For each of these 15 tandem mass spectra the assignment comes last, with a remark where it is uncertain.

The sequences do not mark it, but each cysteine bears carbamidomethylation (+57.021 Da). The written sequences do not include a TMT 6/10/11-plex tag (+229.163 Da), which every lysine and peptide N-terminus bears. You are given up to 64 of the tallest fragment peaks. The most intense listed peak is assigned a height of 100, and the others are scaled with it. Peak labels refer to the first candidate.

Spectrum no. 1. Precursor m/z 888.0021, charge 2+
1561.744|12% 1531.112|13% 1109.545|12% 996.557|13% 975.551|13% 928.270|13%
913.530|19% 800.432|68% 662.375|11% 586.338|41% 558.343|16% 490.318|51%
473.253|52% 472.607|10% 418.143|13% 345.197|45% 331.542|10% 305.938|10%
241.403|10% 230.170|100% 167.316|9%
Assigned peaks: no assignments
Proposed sequence: none found

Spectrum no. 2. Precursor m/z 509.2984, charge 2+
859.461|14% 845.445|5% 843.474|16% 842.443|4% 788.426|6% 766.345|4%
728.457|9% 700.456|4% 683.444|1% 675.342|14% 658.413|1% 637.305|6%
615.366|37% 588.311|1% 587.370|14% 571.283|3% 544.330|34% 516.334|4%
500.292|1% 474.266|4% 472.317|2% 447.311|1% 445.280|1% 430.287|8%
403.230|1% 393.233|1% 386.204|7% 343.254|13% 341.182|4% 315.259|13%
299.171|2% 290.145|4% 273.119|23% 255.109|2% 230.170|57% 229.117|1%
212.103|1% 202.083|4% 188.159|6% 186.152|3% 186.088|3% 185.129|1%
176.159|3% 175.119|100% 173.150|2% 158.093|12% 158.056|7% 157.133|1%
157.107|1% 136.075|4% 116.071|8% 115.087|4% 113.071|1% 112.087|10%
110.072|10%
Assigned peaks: 175.119 = y1 +R, 290.145 = y2 +D, 403.230 = y3 +I, 474.266 = y4 +A, 588.311 = y5 +N, 675.342 = y6 +S, 343.254 = b1 +I, 430.287 = b2 +S, 544.330 = b3 +N, 615.366 = b4 +A, 728.457 = b5 +I, 843.474 = b6 +D, 157.107 = y1-H2O, 158.093 = y1-NH3, 273.119 = y2-NH3, 386.204 = y3-NH3, 571.283 = y5-NH3, 315.259 = a1, 516.334 = a3, 587.370 = a4, 700.456 = a5, 500.292 = precursor-H2O 2+, 157.133 = internal AI-CO, 185.129 = internal AI, 186.088 = internal NA, 202.083 = internal SN, 229.117 = internal ID, 299.171 = internal NAI, 112.087 = immonium R-NH3, 230.170 = tag ion
Proposed sequence: ISNAIDR (prob. 90%)
Intensity explained: 80%
Bond coverage: 6 of 6
Order not fixed by the main ion series: none

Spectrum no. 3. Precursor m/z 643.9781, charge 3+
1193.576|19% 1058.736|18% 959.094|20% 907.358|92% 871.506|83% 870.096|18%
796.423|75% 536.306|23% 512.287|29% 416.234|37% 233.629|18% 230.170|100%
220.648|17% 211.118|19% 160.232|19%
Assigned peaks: 536.306 = y2 +CK, 796.423 = y4 +PY, 512.287 = y6 2+ +AR, 907.358 = b6, 230.170 = tag ion
Proposed sequence: DCEGTDARPYCK (prob. 70%) or anything else (prob. 30%)

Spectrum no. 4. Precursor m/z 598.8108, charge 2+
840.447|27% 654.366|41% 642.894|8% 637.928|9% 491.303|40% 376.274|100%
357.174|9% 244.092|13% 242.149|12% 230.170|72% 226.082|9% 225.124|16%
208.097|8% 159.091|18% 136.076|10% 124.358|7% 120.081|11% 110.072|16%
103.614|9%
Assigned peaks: no assignments
Proposed sequence: unknown

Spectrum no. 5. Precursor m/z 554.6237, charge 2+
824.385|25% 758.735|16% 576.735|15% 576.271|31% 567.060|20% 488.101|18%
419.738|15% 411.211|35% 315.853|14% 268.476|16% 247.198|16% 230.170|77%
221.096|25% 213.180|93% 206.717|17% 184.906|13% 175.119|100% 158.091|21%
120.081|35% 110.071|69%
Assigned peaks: no assignments
Proposed sequence: unidentified

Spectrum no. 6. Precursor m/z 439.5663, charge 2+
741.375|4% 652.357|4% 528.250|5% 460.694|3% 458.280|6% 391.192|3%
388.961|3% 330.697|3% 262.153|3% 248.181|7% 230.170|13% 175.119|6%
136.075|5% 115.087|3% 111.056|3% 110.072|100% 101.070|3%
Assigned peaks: no assignments
Proposed sequence: unassigned

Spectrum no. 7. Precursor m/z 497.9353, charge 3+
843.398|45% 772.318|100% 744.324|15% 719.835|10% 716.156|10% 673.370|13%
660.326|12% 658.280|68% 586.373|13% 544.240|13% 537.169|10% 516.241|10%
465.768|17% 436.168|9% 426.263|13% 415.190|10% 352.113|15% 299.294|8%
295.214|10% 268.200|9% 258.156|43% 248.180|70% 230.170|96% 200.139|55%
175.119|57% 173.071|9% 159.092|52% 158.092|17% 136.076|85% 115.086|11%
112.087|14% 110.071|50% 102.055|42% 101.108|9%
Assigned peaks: no assignments
Proposed sequence: not identified

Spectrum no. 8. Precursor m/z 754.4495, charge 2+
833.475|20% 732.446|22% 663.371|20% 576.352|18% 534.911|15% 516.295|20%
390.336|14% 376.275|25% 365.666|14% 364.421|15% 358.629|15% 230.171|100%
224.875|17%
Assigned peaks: 376.275 = y1 +K, 576.352 = y3 +AE, 732.446 = y5 +GV, 516.295 = b3 +ATN, 663.371 = b4 +F, 833.475 = b6 +IG, 230.171 = tag ion
Proposed sequence: ATNFIGVAEK (prob. 90%)
Intensity explained: 71%
Bond coverage: 6 of 9
Order not fixed by the main ion series: A1-N3, A8-E9

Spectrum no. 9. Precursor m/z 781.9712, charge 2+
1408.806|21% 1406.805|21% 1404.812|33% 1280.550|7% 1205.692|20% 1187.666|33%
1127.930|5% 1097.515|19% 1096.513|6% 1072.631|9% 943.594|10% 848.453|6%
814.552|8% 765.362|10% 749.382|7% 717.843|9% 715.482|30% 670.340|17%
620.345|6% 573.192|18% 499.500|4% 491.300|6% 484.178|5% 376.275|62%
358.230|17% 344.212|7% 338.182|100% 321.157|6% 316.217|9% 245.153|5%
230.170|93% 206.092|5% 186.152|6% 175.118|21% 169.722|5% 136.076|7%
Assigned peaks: 376.275 = y1 +K, 491.300 = y2 +D, 620.345 = y3 +E, 749.382 = y4 +E, 848.453 = y5 +V, 1205.692 = y6 +K, 358.230 = b1 +Q, 715.482 = b2 +K, 814.552 = b3 +V, 943.594 = b4 +E, 1072.631 = b5 +E, 1187.666 = b6 +D, 230.170 = tag ion
Proposed sequence: QKVEEDK (prob. 95%)
Intensity explained: 47%
Bond coverage: 6 of 6
Order not fixed by the main ion series: none

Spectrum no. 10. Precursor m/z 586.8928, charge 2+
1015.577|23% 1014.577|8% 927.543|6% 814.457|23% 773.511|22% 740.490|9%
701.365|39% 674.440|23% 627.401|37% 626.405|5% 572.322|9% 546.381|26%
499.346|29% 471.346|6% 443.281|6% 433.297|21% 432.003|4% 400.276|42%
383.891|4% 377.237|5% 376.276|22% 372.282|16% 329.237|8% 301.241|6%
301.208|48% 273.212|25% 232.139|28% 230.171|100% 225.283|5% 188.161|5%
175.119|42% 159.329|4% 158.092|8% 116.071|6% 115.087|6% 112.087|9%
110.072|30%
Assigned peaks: 376.276 = y1 +K, 433.297 = y2 +G, 546.381 = y3 +L, 674.440 = y4 +Q, 773.511 = y5 +V, 301.208 = b1 +A, 400.276 = b2 +V, 499.346 = b3 +V, 627.401 = b4 +Q, 740.490 = b5 +L, 273.212 = a1, 372.282 = a2, 471.346 = a3, 230.171 = tag ion
Proposed sequence: AVVQLGK (prob. 95%)
Intensity explained: 60%
Bond coverage: 6 of 6
Order not fixed by the main ion series: none

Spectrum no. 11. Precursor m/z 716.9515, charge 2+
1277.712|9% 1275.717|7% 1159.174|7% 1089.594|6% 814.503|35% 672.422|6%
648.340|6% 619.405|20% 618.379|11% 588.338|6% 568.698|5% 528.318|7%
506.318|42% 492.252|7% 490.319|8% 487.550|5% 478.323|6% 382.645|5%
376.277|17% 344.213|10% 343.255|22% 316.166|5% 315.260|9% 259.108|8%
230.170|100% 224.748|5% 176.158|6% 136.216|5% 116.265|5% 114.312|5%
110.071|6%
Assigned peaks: 376.277 = y1 +K, 490.319 = y2 +N, 618.379 = y3 +Q, 814.503 = y5 +PV, 343.255 = b1 +L, 506.318 = b2 +Y, 619.405 = b3 +L, 315.260 = a1, 478.323 = a2, 230.170 = tag ion
Proposed sequence: LYLPVQNK (prob. 90%)
Intensity explained: 67%
Bond coverage: 6 of 7
Order not fixed by the main ion series: P4-V5

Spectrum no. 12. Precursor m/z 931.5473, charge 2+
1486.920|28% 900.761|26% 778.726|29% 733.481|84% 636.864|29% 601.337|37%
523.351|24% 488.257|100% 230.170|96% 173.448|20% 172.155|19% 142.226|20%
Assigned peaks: 523.351 = y2 +FK, 733.481 = y4 +PL, 488.257 = b2 +EE, 601.337 = b3 +I, 230.170 = tag ion
Proposed sequence: EEIFGPVQPLFK (prob. 75%) or anything else (prob. 25%)

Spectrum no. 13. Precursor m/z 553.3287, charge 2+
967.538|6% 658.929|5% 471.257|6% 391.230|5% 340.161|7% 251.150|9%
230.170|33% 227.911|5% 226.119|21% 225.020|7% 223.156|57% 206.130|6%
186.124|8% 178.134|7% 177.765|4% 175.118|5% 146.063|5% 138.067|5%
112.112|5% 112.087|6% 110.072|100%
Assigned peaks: no assignments
Proposed sequence: unknown

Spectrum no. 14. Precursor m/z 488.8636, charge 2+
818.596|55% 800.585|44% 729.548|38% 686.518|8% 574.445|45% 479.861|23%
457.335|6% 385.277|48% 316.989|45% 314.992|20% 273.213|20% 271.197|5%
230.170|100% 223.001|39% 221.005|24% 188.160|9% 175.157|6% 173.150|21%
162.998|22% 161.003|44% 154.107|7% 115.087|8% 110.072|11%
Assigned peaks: no assignments
Proposed sequence: none found

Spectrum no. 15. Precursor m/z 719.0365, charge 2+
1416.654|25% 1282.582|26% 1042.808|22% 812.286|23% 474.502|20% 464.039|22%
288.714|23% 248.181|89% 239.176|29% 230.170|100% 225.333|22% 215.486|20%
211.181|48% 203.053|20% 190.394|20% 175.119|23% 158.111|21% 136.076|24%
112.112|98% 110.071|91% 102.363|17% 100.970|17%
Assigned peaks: no assignments
Proposed sequence: none found

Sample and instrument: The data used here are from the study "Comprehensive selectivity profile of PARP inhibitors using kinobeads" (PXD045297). Sample: Homo sapiens. The digesting enzyme was trypsin.